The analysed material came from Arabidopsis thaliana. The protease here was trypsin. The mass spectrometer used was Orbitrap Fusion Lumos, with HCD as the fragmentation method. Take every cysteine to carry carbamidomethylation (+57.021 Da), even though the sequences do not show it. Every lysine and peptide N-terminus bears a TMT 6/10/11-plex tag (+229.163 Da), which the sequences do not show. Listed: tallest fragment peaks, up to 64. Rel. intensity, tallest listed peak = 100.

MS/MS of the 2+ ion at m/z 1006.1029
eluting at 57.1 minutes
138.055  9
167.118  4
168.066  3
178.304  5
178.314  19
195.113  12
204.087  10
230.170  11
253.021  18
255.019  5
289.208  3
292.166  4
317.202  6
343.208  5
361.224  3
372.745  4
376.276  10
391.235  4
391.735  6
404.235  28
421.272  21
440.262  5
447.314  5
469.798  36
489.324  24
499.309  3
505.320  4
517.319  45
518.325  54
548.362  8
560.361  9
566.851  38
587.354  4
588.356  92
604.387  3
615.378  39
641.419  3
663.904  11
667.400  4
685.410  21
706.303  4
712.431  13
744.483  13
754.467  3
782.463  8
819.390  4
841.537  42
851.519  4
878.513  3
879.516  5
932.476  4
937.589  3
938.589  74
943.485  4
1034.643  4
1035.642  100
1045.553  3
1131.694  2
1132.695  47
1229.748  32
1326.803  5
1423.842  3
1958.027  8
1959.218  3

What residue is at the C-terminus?
It is lysine (K).

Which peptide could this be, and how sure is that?
SSIAPPPPPPPPVTAK
Match confidence: 0.99

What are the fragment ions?
167.118	int(PP-CO)
195.113	int(PP)
230.170	whole tag
289.208	a1
292.166	int(PPP)
317.202	b1
376.276	y1
391.235	int(PPPV)
404.235	b2
447.314	y2
489.324	a3
499.309	b3-H2O
517.319	b3
518.325	y8++
548.362	y3
560.361	a4
566.851	y9++
588.356	b4
615.378	y10++
663.904	y11++
667.400	b5-H2O
685.410	b5
712.431	y12++
744.483	y5
754.467	a6
782.463	b6
841.537	y6
851.519	a7
879.516	b7
938.589	y7
1035.642	y8
1132.695	y9
1229.748	y10
1326.803	y11
1423.842	y12

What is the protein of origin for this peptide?
Dihydrolipoyllysine-residue acetyltransferase component 4 of pyruvate dehydrogenase complex, chloroplastic (LTA2, Q9SQI8), residues 231 to 246 (other genes whose proteins hold it: 2).